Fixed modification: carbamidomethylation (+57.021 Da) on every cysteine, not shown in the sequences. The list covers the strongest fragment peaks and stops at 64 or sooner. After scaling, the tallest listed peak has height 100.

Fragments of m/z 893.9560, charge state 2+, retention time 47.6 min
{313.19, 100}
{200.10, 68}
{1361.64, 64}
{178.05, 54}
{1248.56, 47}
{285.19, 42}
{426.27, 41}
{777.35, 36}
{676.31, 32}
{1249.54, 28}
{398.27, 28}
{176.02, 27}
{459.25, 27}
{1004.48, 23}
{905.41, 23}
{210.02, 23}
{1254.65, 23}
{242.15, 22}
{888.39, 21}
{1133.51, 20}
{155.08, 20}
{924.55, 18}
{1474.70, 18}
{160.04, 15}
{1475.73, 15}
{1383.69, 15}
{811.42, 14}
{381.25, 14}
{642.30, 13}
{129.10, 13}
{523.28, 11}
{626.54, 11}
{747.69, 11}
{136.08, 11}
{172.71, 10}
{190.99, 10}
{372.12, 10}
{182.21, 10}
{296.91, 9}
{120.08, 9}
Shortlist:
1. GAALILDEVQTGCGPTGK, probability 0.50
2. GAALIIDEVQTGCGPTGK, probability 0.50
Measured neutral mass: 1785.897 Da
Interpreted peaks (best match): y5 = 459.25, y7 = 676.31, y8 = 777.35, y9 = 905.41, y10 = 1004.48, y12 = 1248.56, y13 = 1361.64, y14 = 1474.70, b3 = 200.10, b4 = 313.19, b5 = 426.27, y1-H2O = 129.10, y9-NH3 = 888.39, a4 = 285.19, a5 = 398.27, internal GP = 155.08

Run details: Enzyme used for proteolysis: trypsin. Fragment spectra were generated by HCD and measured on Q Exactive.